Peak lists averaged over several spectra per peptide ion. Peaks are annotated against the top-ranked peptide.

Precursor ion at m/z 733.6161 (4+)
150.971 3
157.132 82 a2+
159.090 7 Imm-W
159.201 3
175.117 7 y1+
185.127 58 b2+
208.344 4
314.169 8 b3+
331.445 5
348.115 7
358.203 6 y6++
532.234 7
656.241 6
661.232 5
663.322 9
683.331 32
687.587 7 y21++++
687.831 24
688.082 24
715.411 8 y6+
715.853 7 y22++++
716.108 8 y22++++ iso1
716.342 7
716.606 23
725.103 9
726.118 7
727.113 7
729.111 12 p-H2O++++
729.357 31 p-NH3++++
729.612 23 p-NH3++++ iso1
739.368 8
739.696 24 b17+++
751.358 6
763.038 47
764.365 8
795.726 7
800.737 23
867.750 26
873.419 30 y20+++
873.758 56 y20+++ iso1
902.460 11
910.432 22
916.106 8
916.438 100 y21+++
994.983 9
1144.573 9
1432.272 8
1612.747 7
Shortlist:
- ALEW(+15.99)LADIWW(+15.99)DDKKHYNPSLKDR | very low, 15%
- ALEW(+15.99)LADIW(+15.99)WDDKKHYNPSLKDR | very low, 15%
- ALEWLADIW(+15.99)W(+15.99)DDKKHYNPSLKDR | very low, 10%
- ALEW(+15.99)LADIWWDDKKH(+15.99)YNPSLKDR | very low, 10%
Localization is not certain.

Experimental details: Fragmentation was done with HCD.